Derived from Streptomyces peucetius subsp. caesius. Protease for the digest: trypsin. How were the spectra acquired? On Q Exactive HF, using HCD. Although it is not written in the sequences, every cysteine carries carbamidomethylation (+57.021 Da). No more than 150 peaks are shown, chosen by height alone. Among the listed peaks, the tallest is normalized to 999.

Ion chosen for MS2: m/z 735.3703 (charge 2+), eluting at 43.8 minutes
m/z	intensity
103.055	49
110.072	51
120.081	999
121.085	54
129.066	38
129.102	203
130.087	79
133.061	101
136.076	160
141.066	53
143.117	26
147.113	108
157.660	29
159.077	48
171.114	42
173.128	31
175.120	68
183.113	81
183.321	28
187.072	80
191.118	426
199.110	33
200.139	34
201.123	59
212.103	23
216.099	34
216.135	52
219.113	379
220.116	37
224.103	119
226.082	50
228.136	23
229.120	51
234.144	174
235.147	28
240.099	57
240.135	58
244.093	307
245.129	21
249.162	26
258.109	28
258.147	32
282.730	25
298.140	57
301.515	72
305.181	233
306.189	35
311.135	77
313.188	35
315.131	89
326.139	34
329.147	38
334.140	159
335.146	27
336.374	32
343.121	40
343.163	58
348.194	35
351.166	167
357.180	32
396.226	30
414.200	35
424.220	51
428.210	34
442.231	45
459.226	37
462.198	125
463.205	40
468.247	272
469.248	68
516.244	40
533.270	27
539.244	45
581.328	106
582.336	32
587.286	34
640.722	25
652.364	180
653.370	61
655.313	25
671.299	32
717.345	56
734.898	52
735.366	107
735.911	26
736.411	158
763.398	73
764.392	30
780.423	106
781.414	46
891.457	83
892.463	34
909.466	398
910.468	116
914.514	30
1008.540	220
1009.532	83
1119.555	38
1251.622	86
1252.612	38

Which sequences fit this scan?
FADQVEQALYASK
ID confidence: confident, 99%

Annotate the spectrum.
[(120.081, "immonium F"), (191.118, "a2"), (909.466, "y8"), (219.113, "b2"), (244.093, "int(DQ)"), (468.247, "y4"), (305.181, "y3"), (1008.540, "y9"), (129.102, "y1-18"), (652.364, "y6"), (234.144, "y2"), (136.076, "immonium Y"), (334.140, "b3"), (462.198, "b4"), (910.468, "y8 13C"), (147.113, "y1"), (735.366, "precursor^2+"), (581.328, "y5"), (780.423, "y7"), (315.131, "int(ADQ)"), (1251.622, "y11"), (891.457, "y8-18"), (187.072, "int(AD)"), (130.087, "y1-17"), (311.135, "int(EQA-18)"), (763.398, "y7-17"), (469.248, "y4 13C"), (653.370, "y6 13C"), (201.123, "int(VE-28)"), (343.163, "int(DQV)"), (240.099, "int(EQ-18)"), (121.085, "immonium F 13C"), (141.066, "int(AS-18)"), (216.135, "y2-18"), (229.120, "int(VE)"), (159.077, "int(AS)"), (442.231, "int(EQAL)"), (463.205, "b4 13C"), (329.147, "int(EQA)"), (1119.555, "y10-17"), (220.116, "b2 13C"), (348.194, "int(ALY)"), (313.188, "int(QAL)"), (414.200, "int(ADQV)"), (216.099, "int(DQ-28)"), (892.463, "y8-18 13C"), (200.139, "int(QV-28)"), (428.210, "int(VEQA)"), (582.336, "y5 13C"), (235.147, "y2 13C"), (258.109, "int(EQ)"), (335.146, "b3 13C"), (228.136, "int(QV)")]

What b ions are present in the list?
b2, b3 and b4.

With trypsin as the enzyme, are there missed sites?
There are none.